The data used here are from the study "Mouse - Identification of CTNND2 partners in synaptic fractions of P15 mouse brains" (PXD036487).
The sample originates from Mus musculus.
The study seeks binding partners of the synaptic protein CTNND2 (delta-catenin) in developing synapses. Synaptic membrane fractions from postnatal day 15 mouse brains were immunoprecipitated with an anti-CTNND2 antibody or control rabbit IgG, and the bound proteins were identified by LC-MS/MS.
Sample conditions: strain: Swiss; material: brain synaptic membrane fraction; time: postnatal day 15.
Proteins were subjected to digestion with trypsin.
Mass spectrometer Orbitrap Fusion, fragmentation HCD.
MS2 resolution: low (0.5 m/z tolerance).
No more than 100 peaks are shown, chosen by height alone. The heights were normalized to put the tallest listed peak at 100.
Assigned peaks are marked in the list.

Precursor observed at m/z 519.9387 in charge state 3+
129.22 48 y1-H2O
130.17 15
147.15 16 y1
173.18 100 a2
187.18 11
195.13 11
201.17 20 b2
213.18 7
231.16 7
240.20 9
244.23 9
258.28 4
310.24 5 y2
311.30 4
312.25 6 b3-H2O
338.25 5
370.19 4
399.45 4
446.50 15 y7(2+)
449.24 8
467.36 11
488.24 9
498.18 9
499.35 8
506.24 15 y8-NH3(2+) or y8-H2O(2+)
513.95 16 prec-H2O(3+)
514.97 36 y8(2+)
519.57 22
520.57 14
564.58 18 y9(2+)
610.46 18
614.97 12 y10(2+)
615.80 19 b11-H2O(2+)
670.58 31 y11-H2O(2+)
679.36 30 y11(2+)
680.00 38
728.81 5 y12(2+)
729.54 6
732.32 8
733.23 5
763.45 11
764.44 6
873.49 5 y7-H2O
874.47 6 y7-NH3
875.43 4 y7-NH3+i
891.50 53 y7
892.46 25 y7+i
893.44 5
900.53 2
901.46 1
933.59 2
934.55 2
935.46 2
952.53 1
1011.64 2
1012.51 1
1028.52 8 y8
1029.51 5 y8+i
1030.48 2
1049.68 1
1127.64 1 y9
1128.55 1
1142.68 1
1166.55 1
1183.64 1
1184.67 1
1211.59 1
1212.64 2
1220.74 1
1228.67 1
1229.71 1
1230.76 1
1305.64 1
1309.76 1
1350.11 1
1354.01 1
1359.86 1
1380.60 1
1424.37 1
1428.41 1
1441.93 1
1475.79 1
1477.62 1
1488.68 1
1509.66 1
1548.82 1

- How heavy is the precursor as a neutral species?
  The value is 1556.794 Da, the product of (m/z − 1.00728) and 3.

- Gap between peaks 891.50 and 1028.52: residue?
  The match is histidine (H): gap 137.02, residue mass 137.06.

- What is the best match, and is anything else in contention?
  TVETVHPVRDNYK
Assignment confidence: 0.99

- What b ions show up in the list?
  b2.

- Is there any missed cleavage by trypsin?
  1 in total, after R9.

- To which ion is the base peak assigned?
  The ion a2 gives the peak at m/z 173.18; it corresponds to the first 2 residues (TV), charge 1+, minus CO.

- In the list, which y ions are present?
  y1, y2, y7, y8, y9, y10, y11 and y12.